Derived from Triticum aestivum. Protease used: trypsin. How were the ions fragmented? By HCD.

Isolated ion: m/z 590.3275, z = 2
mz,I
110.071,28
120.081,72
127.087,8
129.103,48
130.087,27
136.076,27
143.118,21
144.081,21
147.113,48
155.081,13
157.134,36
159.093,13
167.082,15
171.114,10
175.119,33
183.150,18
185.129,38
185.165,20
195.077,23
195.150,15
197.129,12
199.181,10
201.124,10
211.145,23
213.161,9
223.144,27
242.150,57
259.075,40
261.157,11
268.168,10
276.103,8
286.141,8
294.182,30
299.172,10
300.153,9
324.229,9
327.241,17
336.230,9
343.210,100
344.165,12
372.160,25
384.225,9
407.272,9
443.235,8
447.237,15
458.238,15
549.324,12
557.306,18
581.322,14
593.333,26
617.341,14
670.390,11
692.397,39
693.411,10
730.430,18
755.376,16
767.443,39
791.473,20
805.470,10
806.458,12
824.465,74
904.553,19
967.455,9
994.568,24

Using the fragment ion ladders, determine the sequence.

The 2+ precursor at m/z 590.3275 corresponds to a neutral mass of 1178.640 Da.

With water plus a proton (19.018) as the starting point, the y ladder from the C-terminus reads:
y1 147.113: +128.095 = K
y2 294.182: +147.069 = F
y3 407.272: +113.090 = L/I
y 593.333: +186.061 = a gap that may be W, or A + D, or E + G (this step gives no order)
y 692.397: +99.064 = V
y 791.473: +99.076 = V
y 904.553: +113.080 = L/I
From the last y ion to the intact peptide (MH+): 275.09 = a gap that may be M(+15.99) + Q (this step gives no order)

From these steps alone: [gap 275.09]LVV[gap 186.061]LFK. L is written for L/I.

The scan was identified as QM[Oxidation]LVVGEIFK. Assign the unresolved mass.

275.09 = QM[Oxidation] (calculated 275.094)
186.061 = GE (calculated 186.064)
The peptide's calculated mass is 1178.637 Da.

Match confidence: very high, 99%
Identified fragments: 120.081 is imm F, 129.103 is y1-H2O, 130.087 is y1-NH3, 147.113 is y1, 259.075 is b2-NH3, 276.103 is b2, 286.141 is int VGE, 294.182 is y2, 372.160 is b3-NH3, 407.272 is y3, 581.322 is prec-H2O²⁺, 593.333 is y5, 692.397 is y6, 755.376 is b7-H2O, 791.473 is y7, 904.553 is y8